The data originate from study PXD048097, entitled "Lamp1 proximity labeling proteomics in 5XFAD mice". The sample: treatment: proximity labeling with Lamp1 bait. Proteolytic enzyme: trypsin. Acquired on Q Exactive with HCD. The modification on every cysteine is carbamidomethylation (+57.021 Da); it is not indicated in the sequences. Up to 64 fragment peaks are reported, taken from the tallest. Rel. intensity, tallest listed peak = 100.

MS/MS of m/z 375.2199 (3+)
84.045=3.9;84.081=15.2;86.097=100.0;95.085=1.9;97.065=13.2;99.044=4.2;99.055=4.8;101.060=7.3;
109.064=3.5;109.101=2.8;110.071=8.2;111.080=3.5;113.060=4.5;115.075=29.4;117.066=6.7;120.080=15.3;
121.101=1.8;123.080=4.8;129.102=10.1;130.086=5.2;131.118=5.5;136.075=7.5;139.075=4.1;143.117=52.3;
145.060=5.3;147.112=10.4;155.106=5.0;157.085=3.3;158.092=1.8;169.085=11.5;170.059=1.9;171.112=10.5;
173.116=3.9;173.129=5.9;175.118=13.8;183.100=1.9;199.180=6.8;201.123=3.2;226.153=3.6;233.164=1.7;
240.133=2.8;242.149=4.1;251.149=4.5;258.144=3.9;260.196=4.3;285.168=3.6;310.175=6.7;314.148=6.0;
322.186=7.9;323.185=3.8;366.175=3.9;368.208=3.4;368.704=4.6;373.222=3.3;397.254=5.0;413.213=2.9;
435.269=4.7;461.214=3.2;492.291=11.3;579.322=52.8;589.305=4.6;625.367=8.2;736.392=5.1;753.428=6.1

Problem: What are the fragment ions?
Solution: 84.045 [imm(E-H2O)], 84.081 [imm(K-NH3)], 86.097 [imm(L/I)], 110.071 [imm(H)], 117.066 [a2], 129.102 [y1-H2O], 130.086 [y1-NH3], 145.060 [b2], 147.112 [y1], 240.133 [b3-H2O], 258.144 [b3], 260.196 [y2], 366.175 [internal EVH], 368.208 [y6-H2O²⁺], 368.704 [y6-NH3²⁺], 397.254 [y3], 625.367 [y5], 736.392 [y6-NH3], 753.428 [y6]

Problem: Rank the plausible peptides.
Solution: GSILQEVHLK
Probability correct: 99%

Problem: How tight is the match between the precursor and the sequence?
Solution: Compared with the calculated m/z (375.2205), the error amounts to -1.6 ppm.

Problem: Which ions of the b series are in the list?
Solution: b2 and b3.

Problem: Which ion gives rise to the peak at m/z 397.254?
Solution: Ion y3 is the peak at m/z 397.254: the last 3 residues (HLK), charge 1+.